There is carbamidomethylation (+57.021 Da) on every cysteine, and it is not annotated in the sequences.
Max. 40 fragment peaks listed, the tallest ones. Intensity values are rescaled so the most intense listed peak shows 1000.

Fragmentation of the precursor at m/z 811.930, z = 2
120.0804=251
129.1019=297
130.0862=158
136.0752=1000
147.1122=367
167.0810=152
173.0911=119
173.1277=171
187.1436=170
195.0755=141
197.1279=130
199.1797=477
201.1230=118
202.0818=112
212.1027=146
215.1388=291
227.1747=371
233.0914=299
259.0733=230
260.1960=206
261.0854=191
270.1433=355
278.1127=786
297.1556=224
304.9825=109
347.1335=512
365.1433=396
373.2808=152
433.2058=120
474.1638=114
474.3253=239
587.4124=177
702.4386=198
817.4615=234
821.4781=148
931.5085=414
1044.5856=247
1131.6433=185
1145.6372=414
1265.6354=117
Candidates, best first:
1. YNSLTINN(deam)DITLLK [98%]
Theoretical neutral mass: 1621.8563 Da
Intensity explained: 74%
Bond coverage: 12 of 13
Protein: Chymotrypsinogen A (P00766)
Residues the ladder does not order: Y1-N2
Fragment ions: 129.1019 y1-H2O | 130.0862 y1-NH3 | 136.0752 imm. Y | 147.1122 y1 | 173.1277 SL-CO internal | 187.1436 LT-CO internal | 197.1279 LT-H2O internal | 199.1797 LL-CO internal | 201.1230 SL internal | 202.0818 NS internal | 215.1388 LT internal | 227.1747 LL internal | 260.1960 y2 | 261.0854 b2-NH3 | 278.1127 b2 | 347.1335 b3-H2O | 365.1433 b3 | 373.2808 y3 | 474.3253 y4 | 587.4124 y5 | 702.4386 y6 | 817.4615 y7 | 931.5085 y8 | 1044.5856 y9 | 1145.6372 y10

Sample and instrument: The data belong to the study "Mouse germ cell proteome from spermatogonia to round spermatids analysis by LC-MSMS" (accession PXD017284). The sample under study is from Mus musculus. Sample conditions: material: male germ cells; fraction: fraction 3. Proteins were proteolysed with trypsin. MS instrument: Q Exactive HF | fragmentation: HCD.